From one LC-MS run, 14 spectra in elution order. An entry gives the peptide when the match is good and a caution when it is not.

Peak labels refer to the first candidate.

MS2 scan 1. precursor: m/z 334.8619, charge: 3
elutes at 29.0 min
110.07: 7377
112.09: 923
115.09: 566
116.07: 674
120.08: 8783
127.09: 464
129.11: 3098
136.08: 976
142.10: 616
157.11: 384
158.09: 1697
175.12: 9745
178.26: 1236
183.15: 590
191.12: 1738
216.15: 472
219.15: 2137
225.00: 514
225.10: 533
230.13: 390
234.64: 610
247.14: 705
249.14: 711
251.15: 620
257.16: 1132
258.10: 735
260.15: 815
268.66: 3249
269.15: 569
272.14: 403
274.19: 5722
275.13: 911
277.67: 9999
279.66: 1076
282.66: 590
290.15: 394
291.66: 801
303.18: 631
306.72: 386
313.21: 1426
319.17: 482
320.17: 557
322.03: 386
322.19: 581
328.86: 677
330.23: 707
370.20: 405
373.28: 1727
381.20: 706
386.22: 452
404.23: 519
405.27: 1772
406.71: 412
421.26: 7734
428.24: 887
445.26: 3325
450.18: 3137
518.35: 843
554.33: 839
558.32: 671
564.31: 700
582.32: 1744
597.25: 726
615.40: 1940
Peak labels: 110.07 -> immonium H; 112.09 -> immonium R-NH3; 157.11 -> y1-H2O; 158.09 -> y1-NH3; 175.12 -> y1; 251.15 -> b2; 272.14 -> y3-NH3; 279.66 -> b5++; 291.66 -> y5++; 320.17 -> y6++; 328.86 -> precursor-H2O+++; 386.22 -> b7++; 421.26 -> b4; 428.24 -> y4-NH3; 445.26 -> y4; 558.32 -> b5; 582.32 -> y5
Sequence: HIIGHRGGR
Confidence: probable, 95%
Close rivals: none close
Chemical formula: C42H71N19O10
From protein: Glycerophosphoryl diester phosphodiesterase protein (glpQ, Q2K6L7)
Location: 3-11
Neutral mass: 1001.564 Da

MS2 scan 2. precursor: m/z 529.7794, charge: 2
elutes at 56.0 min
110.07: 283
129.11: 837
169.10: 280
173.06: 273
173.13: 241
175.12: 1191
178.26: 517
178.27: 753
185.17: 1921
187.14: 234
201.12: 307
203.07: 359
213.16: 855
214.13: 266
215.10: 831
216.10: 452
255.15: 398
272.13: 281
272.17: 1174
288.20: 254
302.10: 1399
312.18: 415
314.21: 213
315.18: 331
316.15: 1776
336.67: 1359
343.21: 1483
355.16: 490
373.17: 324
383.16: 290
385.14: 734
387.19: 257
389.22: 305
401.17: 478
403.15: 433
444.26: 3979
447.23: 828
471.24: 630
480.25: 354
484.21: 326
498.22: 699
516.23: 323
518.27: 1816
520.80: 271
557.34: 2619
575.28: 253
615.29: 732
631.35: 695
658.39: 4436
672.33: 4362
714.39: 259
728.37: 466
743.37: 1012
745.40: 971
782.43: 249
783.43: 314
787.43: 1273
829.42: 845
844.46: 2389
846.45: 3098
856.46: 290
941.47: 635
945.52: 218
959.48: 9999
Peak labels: 169.10 -> AP internal; 173.06 -> N[+0.9840]G internal; 175.12 -> y1; 215.10 -> b2; 255.15 -> y2-NH3; 272.13 -> b3; 272.17 -> y2; 302.10 -> N[+0.9840]GE internal; 343.21 -> y3; 373.17 -> a4; 383.16 -> b4-H2O; 401.17 -> b4; 403.15 -> N[+0.9840]GET internal; 444.26 -> y4; 471.24 -> y9-H2O++; 480.25 -> y9++; 484.21 -> b5-H2O; 557.34 -> y5; 658.39 -> y6; 787.43 -> y7; 844.46 -> y8; 941.47 -> y9-H2O; 959.48 -> y9
Sequence: VN[+0.9840]GETLTAPR
Confidence: secure, 99%
Close rivals: none close
Chemical formula: C44H75N13O17
From protein: Probable mercury(II) reductase protein (RHE_PE00270, Q2K0R0)
Location: 125-134
Neutral mass: 1057.544 Da

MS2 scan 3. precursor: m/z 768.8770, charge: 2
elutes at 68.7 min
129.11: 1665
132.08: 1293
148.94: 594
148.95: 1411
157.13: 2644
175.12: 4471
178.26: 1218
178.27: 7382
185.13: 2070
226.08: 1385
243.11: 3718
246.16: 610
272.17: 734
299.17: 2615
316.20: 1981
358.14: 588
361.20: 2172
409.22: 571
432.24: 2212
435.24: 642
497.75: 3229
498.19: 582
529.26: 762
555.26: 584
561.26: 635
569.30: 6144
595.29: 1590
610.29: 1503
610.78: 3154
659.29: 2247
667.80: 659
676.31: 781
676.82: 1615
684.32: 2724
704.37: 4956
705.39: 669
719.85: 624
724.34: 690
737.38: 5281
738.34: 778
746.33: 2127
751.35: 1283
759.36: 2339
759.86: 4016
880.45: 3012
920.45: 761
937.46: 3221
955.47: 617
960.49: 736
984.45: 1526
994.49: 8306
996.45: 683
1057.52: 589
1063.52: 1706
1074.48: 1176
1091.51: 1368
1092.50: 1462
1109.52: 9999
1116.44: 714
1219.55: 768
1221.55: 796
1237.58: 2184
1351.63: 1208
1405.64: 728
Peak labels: 157.13 -> a2; 175.12 -> y1; 185.13 -> b2; 243.11 -> NQ internal; 299.17 -> b3; 358.14 -> NQN[+0.9840] internal; 361.20 -> y2; 409.22 -> b4-H2O; 432.24 -> y3; 497.75 -> y9++; 555.26 -> y10++; 569.30 -> y4; 610.29 -> y11-H2O++; 610.78 -> y11-NH3++; 667.80 -> y12-NH3++; 676.31 -> y12++; 676.82 -> y12++ M+1; 684.32 -> y5; 724.34 -> y13-NH3++; 759.86 -> precursor-NH3++; 880.45 -> y7; 920.45 -> y8-NH3; 937.46 -> y8; 994.49 -> y9; 1091.51 -> y10-H2O; 1092.50 -> y10-H2O M+1; 1109.52 -> y10; 1237.58 -> y11; 1351.63 -> y12
Sequence: ALNQN[+0.9840]GGPVDHAWR isolated at M+1
Confidence: probable, 90%
Close rivals: none close
Chemical formula: C66H98N22O21
From protein: Probable NTP pyrophosphohydrolase protein, MutT/nudix family (RHE_CH03050, Q2K5R9)
Location: 21-34
Neutral mass: 1535.739 Da (M+1 peak)

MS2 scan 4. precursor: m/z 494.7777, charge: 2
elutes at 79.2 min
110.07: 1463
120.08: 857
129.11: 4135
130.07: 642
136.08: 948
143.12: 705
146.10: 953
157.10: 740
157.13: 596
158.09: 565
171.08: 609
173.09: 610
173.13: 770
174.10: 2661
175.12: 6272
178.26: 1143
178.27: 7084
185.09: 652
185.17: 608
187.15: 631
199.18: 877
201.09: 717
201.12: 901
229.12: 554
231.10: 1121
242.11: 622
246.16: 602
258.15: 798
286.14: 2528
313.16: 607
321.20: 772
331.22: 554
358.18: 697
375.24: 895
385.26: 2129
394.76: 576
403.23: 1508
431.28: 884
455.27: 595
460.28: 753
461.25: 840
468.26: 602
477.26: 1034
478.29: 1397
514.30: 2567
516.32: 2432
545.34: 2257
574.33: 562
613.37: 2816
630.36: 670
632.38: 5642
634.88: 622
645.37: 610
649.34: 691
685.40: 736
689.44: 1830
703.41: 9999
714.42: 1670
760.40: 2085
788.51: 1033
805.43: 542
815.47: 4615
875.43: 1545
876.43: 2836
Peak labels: 158.09 -> y1-NH3; 175.12 -> y1; 258.15 -> a3; 286.14 -> b3; 375.24 -> y3; 545.34 -> y5; 632.38 -> y6; 685.40 -> y7-H2O; 703.41 -> y7
Sequence: N[+0.9840]GIASGIVTR
Confidence: probable, 95%
Close rivals: none close
Chemical formula: C41H73N13O15
From protein: Ribosomal protein L11 methyltransferase (prmA, Q2K6E0)
Location: 197-206
Neutral mass: 987.541 Da

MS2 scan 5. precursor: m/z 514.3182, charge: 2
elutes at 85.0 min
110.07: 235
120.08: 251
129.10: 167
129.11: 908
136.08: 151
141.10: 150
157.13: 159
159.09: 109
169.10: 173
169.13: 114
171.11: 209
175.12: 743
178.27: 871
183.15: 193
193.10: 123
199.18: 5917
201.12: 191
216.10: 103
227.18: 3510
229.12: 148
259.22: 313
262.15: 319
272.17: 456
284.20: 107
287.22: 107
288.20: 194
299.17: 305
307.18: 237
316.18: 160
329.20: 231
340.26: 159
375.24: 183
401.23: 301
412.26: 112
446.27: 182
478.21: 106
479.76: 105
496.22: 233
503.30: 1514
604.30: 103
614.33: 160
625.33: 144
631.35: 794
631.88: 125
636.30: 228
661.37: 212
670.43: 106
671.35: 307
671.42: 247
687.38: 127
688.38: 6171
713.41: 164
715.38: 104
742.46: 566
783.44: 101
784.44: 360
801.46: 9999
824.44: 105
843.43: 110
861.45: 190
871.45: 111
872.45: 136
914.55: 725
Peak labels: 171.11 -> IG internal; 175.12 -> y1; 199.18 -> a2; 201.12 -> LS internal; 227.18 -> b2; 262.15 -> y2; 284.20 -> IIG internal; 299.17 -> IGQ internal; 307.18 -> y6-H2O++; 316.18 -> y6++; 340.26 -> b3; 375.24 -> y3; 401.23 -> y8++; 412.26 -> IIGQ internal; 446.27 -> y4; 503.30 -> y5; 614.33 -> y6-NH3; 631.35 -> y6; 671.35 -> y7-NH3; 688.38 -> y7; 784.44 -> y8-NH3; 801.46 -> y8; 914.55 -> y9
Sequence: IIIGQGALSR
Confidence: secure, 99%
Close rivals: none close
Chemical formula: C45H82N14O13
From protein: NADH-quinone oxidoreductase (nuoG1, Q2K9S6)
Location: 451-460
Neutral mass: 1026.622 Da

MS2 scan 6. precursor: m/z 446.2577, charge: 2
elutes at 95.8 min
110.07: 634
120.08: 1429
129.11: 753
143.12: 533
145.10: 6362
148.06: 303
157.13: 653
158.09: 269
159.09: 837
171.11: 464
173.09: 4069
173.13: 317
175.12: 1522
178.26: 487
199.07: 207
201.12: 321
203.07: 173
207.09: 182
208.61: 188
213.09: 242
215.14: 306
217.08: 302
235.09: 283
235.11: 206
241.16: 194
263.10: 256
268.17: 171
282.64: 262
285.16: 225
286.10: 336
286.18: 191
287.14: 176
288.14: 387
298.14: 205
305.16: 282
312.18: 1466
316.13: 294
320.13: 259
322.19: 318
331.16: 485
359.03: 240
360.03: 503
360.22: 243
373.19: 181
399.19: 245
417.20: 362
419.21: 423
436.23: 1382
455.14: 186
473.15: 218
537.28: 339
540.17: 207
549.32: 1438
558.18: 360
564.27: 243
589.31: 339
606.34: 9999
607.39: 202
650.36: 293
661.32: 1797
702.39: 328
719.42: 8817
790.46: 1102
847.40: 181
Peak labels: 120.08 -> immonium F; 143.12 -> LG-CO internal; 145.10 -> a2; 158.09 -> y1-NH3; 171.11 -> LG internal; 173.09 -> b2; 175.12 -> y1; 268.17 -> b3-H2O; 285.16 -> GLN internal; 286.18 -> b3; 305.16 -> y2-NH3; 322.19 -> y2; 360.22 -> y6++; 419.21 -> y3-NH3; 436.23 -> y3; 549.32 -> y4; 589.31 -> y5-NH3; 606.34 -> y5; 702.39 -> y6-NH3; 719.42 -> y6; 790.46 -> y7
Sequence: TALGLNFR
Confidence: secure, 99%
Close rivals: none close
Chemical formula: C40H66N12O11
From protein: General L-amino acid ABC transporter, substrate-binding protein (aapJ, Q2K902)
Location: 119-126
Neutral mass: 890.501 Da

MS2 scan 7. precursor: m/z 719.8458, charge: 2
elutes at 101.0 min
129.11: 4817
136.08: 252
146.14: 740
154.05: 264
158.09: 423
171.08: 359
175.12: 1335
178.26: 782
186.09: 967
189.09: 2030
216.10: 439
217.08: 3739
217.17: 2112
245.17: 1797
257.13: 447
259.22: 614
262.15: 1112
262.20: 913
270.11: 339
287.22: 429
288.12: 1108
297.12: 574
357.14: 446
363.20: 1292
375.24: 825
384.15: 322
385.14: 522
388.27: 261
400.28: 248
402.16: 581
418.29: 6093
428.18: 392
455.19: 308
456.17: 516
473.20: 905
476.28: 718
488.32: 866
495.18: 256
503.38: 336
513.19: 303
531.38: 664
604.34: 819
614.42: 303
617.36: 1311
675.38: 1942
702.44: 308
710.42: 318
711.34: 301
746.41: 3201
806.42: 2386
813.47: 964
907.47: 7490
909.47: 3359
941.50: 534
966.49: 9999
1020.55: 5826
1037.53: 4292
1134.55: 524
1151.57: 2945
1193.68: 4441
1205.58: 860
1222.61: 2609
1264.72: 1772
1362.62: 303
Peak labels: 136.08 -> immonium Y; 158.09 -> y1-NH3; 175.12 -> y1; 186.09 -> AN internal; 189.09 -> a2; 217.08 -> b2; 257.13 -> ANA internal; 262.15 -> y2; 270.11 -> b3-H2O; 288.12 -> b3; 375.24 -> y3; 384.15 -> b4-H2O; 385.14 -> b4-NH3; 402.16 -> b4; 455.19 -> b5-H2O; 456.17 -> b5-NH3; 473.20 -> b5; 488.32 -> y4; 513.19 -> b6-NH3; 617.36 -> y5; 711.34 -> precursor-NH3++; 746.41 -> y6; 909.47 -> y7; 966.49 -> y8; 1037.53 -> y9; 1134.55 -> y10-NH3; 1151.57 -> y10; 1205.58 -> y11-NH3; 1222.61 -> y11
Sequence: SQ[+0.9840]ANAGYEELLSR
Confidence: secure, 98%
Close rivals: none close
Chemical formula: C60H95N17O24
From protein: Hypothetical conserved protein (RHE_CH03272, Q2K550)
Location: 55-67
Neutral mass: 1437.677 Da

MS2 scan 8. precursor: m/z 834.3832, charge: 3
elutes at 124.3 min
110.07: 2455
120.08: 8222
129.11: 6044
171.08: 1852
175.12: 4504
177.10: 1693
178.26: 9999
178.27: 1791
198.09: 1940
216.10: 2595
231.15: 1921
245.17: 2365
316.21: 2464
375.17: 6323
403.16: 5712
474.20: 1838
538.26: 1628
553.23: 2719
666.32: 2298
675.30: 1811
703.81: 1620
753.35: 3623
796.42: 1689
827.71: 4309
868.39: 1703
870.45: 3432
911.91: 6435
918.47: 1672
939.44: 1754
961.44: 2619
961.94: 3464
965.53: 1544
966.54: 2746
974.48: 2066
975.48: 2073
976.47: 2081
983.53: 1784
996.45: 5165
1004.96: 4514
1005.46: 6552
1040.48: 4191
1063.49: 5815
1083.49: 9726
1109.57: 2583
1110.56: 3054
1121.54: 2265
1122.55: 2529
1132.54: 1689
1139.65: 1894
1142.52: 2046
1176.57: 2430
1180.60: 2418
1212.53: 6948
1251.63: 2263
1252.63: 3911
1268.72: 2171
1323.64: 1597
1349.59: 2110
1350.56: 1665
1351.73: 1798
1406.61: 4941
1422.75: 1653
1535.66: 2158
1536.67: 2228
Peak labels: 110.07 -> immonium H; 120.08 -> immonium F; 175.12 -> y1; 198.09 -> b2-H2O; 216.10 -> b2; 403.16 -> b4-NH3; 474.20 -> b5-NH3; 538.26 -> y4; 666.32 -> y5; 675.30 -> y11++; 703.81 -> y12++; 753.35 -> y6; 827.71 -> precursor-H2O+++; 868.39 -> y15++; 911.91 -> y16++; 939.44 -> y7; 961.44 -> y17++; 961.94 -> y17++ M+1; 996.45 -> y8; 1004.96 -> y18++; 1005.46 -> y18++ M+1; 1040.48 -> y19++; 1083.49 -> y9; 1132.54 -> b12-H2O; 1142.52 -> y21++; 1212.53 -> y10; 1349.59 -> y11; 1406.61 -> y12; 1535.66 -> y13; 1536.67 -> y13 M+1
Sequence: QSGFASVSSLEGHESGWSQSFER isolated at M+2
Confidence: secure, 99%
Close rivals: none close
Chemical formula: C107H155N31O39
From protein: Hypothetical conserved protein (RHE_CH01075, Q2KBA3)
Location: 124-146
Neutral mass: 2500.128 Da (M+2 peak)

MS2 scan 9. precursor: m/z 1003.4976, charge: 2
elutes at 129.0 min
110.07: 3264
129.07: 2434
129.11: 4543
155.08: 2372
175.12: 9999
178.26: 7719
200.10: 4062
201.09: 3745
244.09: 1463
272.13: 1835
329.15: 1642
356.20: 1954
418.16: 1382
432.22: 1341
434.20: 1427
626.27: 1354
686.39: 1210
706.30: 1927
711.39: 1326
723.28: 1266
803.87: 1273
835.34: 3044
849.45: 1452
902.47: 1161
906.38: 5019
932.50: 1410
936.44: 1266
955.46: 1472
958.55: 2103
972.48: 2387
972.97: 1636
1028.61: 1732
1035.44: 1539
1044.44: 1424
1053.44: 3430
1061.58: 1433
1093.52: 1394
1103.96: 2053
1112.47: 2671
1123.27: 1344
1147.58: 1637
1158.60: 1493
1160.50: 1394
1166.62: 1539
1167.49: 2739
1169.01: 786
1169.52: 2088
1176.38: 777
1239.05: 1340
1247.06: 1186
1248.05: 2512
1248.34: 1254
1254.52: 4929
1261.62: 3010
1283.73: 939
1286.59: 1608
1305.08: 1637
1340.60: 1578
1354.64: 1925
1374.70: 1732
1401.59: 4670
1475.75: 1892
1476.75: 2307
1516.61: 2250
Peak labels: 175.12 -> y1; 418.16 -> b5; 434.20 -> y4; 902.47 -> y9; 1147.58 -> y12; 1261.62 -> y13; 1374.70 -> y14; 1475.75 -> y15; 1476.75 -> y15 M+1
Sequence: SDSGAITLNSSAGNLAIGSDR
Confidence: probable, 90%
Close rivals: none close
Chemical formula: C80H136N26O34
From protein: Hypothetical conserved protein (RHE_PA00136, Q2K2M2)
Location: 46-66
Neutral mass: 2004.981 Da

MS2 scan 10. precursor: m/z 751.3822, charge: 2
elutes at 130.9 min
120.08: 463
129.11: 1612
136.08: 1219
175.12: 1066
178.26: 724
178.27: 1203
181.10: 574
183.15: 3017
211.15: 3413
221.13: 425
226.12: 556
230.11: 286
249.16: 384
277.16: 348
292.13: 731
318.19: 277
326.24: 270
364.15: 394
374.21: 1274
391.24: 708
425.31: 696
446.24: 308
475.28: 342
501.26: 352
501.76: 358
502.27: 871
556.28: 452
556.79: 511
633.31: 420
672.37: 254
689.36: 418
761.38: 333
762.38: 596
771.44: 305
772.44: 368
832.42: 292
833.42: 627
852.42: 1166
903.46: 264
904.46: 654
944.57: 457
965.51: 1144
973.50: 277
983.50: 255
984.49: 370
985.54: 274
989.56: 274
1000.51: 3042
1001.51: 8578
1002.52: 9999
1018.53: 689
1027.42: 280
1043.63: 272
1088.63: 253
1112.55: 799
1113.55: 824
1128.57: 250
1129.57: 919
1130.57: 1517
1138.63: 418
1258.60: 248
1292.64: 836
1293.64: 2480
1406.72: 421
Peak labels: 136.08 -> immonium Y; 175.12 -> y1; 183.15 -> a2; 211.15 -> b2; 230.11 -> AAS internal; 374.21 -> b3; 446.24 -> y4; 502.27 -> b4; 761.38 -> y7; 832.42 -> y8; 903.46 -> y9; 1000.51 -> y10; 1128.57 -> y11
Sequence: PLYQPAASVEEAAR
Confidence: probable, 90%
Close rivals: none close
Chemical formula: C66H104N18O22
From protein: 6-phosphogluconolactonase (pgl, Q2KCB7)
Location: 101-114
Neutral mass: 1500.750 Da

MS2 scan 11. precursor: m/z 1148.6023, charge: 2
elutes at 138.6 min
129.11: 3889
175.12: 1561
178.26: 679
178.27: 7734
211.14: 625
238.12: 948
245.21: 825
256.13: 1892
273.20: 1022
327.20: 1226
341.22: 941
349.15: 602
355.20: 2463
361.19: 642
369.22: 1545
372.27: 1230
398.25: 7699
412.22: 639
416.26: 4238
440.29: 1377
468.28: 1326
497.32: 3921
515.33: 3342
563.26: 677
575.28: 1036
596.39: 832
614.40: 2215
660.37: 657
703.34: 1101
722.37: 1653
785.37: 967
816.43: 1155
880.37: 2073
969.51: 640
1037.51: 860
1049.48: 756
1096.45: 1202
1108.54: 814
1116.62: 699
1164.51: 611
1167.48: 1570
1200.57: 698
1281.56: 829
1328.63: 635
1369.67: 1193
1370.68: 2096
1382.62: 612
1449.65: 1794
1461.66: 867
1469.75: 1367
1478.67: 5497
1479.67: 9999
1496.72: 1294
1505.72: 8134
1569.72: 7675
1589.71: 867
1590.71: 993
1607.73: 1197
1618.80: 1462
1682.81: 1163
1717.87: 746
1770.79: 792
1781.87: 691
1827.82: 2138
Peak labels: 175.12 -> y1; 341.22 -> b4; 361.19 -> y3; 969.51 -> y9; 1369.67 -> y13; 1370.68 -> y13 M+1; 1618.80 -> b17-H2O
Sequence: LVAGSDVAIVGIDDSHSALIADR isolated at M+2
Confidence: outside chance, 35%
Close rivals: PTAVIATSDDM[+15.9949]AISFVSRIQR isolated at M+2 (outside chance, 20%); other (uncertain, 45%)
The evidence is split between these peptides.
Neutral mass: 2295.190 Da (M+2 peak)

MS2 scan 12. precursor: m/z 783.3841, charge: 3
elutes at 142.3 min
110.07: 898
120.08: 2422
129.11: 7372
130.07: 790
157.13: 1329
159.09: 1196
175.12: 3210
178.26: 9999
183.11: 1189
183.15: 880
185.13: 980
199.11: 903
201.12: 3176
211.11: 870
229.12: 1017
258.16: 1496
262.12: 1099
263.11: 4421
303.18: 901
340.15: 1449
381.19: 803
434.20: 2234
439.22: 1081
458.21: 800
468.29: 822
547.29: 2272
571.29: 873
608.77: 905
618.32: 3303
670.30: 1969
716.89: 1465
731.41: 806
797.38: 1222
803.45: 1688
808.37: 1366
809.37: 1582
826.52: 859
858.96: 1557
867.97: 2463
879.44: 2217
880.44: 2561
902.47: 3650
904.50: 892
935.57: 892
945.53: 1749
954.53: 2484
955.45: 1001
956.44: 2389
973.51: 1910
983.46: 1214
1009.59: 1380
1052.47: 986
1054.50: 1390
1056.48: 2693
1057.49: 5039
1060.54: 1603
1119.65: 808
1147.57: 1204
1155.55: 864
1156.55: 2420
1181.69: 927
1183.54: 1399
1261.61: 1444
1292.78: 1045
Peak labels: 175.12 -> y1; 201.12 -> a2; 211.11 -> b2-H2O; 229.12 -> b2; 434.20 -> y4; 547.29 -> y5; 618.32 -> y6; 731.41 -> y7; 902.47 -> y9; 956.44 -> b10-H2O; 973.51 -> y10; 1060.54 -> y11; 1147.57 -> y12; 1261.61 -> y13
Sequence: DLNSDSGAITLNSSAGNLAIGSDR
Confidence: secure, 99%
Close rivals: none close
Chemical formula: C94H158N30O40
From protein: Hypothetical conserved protein (RHE_PA00136, Q2K2M2)
Location: 43-66
Neutral mass: 2347.130 Da

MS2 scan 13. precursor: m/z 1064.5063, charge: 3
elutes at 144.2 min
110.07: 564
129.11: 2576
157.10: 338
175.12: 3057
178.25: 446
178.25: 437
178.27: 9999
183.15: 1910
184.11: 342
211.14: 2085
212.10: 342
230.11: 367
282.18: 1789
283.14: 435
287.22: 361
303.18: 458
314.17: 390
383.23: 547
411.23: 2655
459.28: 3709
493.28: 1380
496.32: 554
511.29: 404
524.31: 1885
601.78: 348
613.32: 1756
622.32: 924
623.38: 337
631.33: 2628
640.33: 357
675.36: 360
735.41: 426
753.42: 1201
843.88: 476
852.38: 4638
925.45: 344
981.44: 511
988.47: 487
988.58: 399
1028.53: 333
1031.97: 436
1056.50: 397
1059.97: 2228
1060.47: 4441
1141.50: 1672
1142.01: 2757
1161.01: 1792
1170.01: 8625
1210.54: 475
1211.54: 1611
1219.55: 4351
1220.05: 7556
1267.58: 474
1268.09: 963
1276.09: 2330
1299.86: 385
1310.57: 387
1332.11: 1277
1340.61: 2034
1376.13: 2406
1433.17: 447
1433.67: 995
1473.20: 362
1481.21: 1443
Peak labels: 110.07 -> immonium H; 157.10 -> VG internal; 175.12 -> y1; 183.15 -> PL-CO internal; 211.14 -> PL internal; 212.10 -> b3-H2O; 230.11 -> b3; 282.18 -> PLA internal; 314.17 -> LAE internal; 383.23 -> ATPL internal; 411.23 -> PLAE internal; 459.28 -> y4; 493.28 -> b6-H2O; 511.29 -> b6; 524.31 -> PLAEL internal; 613.32 -> y6-H2O; 622.32 -> b7-H2O; 623.38 -> PLAELV internal; 631.33 -> y6; 735.41 -> b8-H2O; 753.42 -> b8; 843.88 -> y16-NH3++; 852.38 -> y16++; 1059.97 -> y21++; 1060.47 -> y21++ M+1; 1141.50 -> y22++; 1142.01 -> y22++ M+1; 1161.01 -> y23-H2O++; 1170.01 -> y23++; 1210.54 -> y24-H2O++; 1219.55 -> y24++; 1220.05 -> y24++ M+1; 1267.58 -> y25-NH3++; 1268.09 -> y25-NH3++ M+1; 1276.09 -> y25++; 1332.11 -> y26-NH3++; 1340.61 -> y26++; 1376.13 -> y27++; 1481.21 -> y29++
Sequence: GATPLAELVGYGTAADAYHMTAGPEDGDGARR isolated at M+1
Confidence: uncertain, 60%
Close rivals: GATPIAELVGYGTAADAYHMTAGPEDGDGARR isolated at M+1 (outside chance, 30%)
These differ only by I and L, which have the same mass.
Neutral mass: 3190.497 Da (M+1 peak)

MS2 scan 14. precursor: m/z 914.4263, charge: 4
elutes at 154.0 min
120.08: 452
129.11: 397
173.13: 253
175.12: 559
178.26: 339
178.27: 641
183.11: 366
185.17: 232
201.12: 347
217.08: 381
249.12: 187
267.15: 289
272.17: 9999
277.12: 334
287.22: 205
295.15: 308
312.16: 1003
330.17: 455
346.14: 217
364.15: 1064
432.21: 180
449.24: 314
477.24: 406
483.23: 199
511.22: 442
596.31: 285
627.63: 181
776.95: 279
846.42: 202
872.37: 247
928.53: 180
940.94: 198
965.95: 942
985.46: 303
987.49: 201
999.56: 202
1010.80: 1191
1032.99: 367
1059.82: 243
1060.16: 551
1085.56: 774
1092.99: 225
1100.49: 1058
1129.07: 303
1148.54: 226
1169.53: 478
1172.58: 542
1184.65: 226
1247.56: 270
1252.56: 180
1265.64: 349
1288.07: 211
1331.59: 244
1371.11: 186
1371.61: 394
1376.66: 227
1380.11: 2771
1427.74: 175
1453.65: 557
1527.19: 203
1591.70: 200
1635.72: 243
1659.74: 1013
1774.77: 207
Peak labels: 120.08 -> immonium F; 173.13 -> a2; 175.12 -> y1; 183.11 -> b2-H2O; 201.12 -> b2; 217.08 -> SE internal; 249.12 -> EF-CO internal; 267.15 -> FF-CO internal; 272.17 -> y2; 277.12 -> EF internal; 295.15 -> FF internal; 312.16 -> b3-H2O; 330.17 -> b3; 346.14 -> SEF-H2O internal; 364.15 -> SEF internal; 449.24 -> a4; 477.24 -> b4; 511.22 -> SEFF internal; 846.42 -> y7; 965.95 -> y16++; 1010.80 -> y26+++; 1059.82 -> y27+++; 1060.16 -> y27+++ M+1; 1148.54 -> y19++
Sequence: ISEFFPSAGYQMHLDPTYEPERPDTWATDPR isolated at M+1
Confidence: probable, 90%
Close rivals: none close
Chemical formula: C165H233N41O52S
From protein: Peptidase protein (Caspase-1 like protein) (RHE_PA00011, Q2K2A2)
Location: 237-267
Neutral mass: 3653.676 Da (M+1 peak)

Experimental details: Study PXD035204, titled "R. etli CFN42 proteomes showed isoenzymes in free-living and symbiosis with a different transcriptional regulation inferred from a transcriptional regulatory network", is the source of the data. The specimen is from Rhizobium etli CFN 42. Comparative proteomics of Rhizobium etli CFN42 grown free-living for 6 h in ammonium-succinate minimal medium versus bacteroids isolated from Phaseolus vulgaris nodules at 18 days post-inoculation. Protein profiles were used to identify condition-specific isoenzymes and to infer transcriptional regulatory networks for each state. Conditions of this sample: strain: CFN42; material: bacteroids from root nodules; setting: symbiosis with Phaseolus vulgaris; time: 18 days post-inoculation. The proteins had been digested by trypsin. Setup: LTQ, HCD.